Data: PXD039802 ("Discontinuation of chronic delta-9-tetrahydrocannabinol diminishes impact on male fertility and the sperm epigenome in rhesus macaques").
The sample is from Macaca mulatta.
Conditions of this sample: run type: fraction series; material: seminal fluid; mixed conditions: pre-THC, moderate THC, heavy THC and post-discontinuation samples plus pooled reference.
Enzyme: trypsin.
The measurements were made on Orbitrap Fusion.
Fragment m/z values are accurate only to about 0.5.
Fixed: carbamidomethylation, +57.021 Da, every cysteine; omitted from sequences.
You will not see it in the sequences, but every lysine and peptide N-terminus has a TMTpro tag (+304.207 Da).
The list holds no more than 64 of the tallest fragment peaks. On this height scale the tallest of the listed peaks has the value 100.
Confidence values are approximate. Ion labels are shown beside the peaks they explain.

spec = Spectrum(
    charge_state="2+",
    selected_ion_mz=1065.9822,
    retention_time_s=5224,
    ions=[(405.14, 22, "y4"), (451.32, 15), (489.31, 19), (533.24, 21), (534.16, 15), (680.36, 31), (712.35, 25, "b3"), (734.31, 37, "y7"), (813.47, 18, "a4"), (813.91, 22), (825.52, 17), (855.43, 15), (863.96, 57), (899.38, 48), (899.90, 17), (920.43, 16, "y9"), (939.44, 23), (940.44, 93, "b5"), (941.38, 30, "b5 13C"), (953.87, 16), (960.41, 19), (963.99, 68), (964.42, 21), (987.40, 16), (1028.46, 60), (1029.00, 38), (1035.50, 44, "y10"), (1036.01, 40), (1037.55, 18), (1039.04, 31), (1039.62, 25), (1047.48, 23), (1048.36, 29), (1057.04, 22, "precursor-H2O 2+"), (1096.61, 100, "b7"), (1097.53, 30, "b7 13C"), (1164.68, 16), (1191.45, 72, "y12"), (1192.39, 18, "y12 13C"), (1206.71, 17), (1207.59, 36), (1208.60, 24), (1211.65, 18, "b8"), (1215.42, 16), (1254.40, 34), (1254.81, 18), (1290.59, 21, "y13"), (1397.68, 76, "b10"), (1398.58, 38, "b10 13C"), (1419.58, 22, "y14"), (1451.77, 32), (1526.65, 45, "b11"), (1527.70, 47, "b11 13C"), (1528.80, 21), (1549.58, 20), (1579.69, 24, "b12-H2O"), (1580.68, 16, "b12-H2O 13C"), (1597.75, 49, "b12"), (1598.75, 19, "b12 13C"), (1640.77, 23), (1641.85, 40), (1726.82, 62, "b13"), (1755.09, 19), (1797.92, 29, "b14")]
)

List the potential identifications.
  DYEEVGVDSVEAEAEEG, confident

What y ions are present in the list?
y4, y7, y9, y10, y12, y13 and y14.

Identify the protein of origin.
Tubulin alpha chain (TUBA3E, F7H8S7), residues 440 to 456; it is shared, with other genes numbering 3.

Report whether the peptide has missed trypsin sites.
The peptide contains none.

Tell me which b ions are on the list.
b3, b5, b7, b8, b10, b11, b12, b13 and b14.